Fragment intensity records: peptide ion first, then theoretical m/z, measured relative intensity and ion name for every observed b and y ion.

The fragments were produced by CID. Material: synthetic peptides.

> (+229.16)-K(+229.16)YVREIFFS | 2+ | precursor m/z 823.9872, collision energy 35
503.334	11	b4^2
567.855	33	b5^2
587.428	9	b1
624.397	24	b6^2
697.932	76	b7^2
750.491	10	b2
771.466	100	b8^2
798.414	6	y6
849.560	5	b3
897.483	4	y7
1005.661	1	b4
1060.546	11	y8
1134.703	2	b5
1247.788	4	b6
1394.856	4	b7

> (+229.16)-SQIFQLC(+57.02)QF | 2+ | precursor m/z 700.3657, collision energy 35
294.145	18	y2
317.202	2	b1
445.261	7	b2
454.175	47	y3
558.345	49	b3
567.260	60	y4
705.413	20	b4
833.472	53	b5
842.387	29	y6
946.556	100	b6
955.471	7	y7
1083.529	2	y8
1106.587	53	b7
1234.645	2	b8

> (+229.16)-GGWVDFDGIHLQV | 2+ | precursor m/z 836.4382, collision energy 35
344.213	2	b2
359.229	1	y3
496.288	7	y4
530.292	2	b3
571.796	2	y10^2
629.361	8	b4
657.327	100	b10^2
664.835	2	y11^2
666.393	16	y6
693.346	3	y12^2
713.869	54	b11^2
744.388	22	b5
777.899	99	b12^2
781.420	4	y7
891.456	3	b6
928.489	9	y8
1006.483	30	b7
1043.516	4	y9
1063.505	8	b8
1142.584	2	y10
1176.589	43	b9
1313.648	6	b10
1328.663	2	y11
1426.732	2	b11

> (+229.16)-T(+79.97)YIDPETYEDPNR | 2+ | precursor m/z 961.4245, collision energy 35
386.215	34	y3
411.184	6	b1
501.242	3	y4
560.749	1	y9^2
574.248	2	b2
618.262	3	y10^2
630.284	4	y5
674.804	1	y11^2
687.332	10	b3
756.336	1	y12^2
793.348	3	y6
802.359	70	b4
894.395	10	y7
899.411	5	b5
1028.454	4	b6
1120.491	100	y9
1235.517	11	y10
1292.565	3	b8
1348.602	5	y11
1421.608	4	b9
1511.665	10	y12
1536.634	18	b10
1747.730	1	b12

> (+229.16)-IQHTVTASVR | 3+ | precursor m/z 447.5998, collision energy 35
175.119	10	y1
274.187	4	y2
304.690	24	b3^2
316.690	1	y6^2
343.254	4	b1
355.213	85	b4^2
361.219	11	y3
367.214	6	y7^2
404.748	28	b5^2
432.257	24	y4
435.743	97	y8^2
455.271	5	b6^2
471.313	26	b2
490.790	5	b7^2
499.773	2	y9^2
533.304	100	y5
534.306	29	b8^2
583.840	8	b9^2
608.372	18	b3
632.373	47	y6
709.419	1	b4
733.420	15	y7

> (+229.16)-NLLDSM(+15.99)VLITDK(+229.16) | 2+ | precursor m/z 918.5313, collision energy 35
344.213	8	b1
376.276	50	y1
457.297	17	b2
570.381	17	b3
592.350	33	y3
685.408	100	b4
705.434	17	y4
772.440	8	b5
818.518	17	y5
1018.544	8	b7
1131.628	17	b8
1151.654	33	y8
1244.712	17	b9
1266.681	17	y9
1460.787	25	b11